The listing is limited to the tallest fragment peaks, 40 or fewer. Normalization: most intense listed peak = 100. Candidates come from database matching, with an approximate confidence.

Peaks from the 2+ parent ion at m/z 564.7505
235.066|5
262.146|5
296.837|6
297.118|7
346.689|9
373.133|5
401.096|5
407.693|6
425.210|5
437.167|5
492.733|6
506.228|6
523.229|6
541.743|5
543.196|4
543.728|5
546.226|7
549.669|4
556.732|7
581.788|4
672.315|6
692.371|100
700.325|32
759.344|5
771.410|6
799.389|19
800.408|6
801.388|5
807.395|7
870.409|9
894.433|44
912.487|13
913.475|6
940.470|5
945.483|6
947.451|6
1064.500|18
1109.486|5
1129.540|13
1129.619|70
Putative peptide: SM(ox)SDPGISYR (0.75); alternatively other (0.25)
Observed mass: 1127.486 Da
Annotation: 346.689 -> y6²⁺, 373.133 -> b4-CH4SO, 425.210 -> y3, 692.371 -> y6, 807.395 -> y7, 894.433 -> y8

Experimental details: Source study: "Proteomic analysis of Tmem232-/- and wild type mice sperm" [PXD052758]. The sample was prepared from Mus musculus. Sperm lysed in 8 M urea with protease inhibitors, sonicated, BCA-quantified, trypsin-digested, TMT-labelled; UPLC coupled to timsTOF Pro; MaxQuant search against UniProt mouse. Cleaved with trypsin. Acquisition was done on timsTOF Pro. Where isotope peaks gave a fragment's charge, it was converted to its singly charged m/z.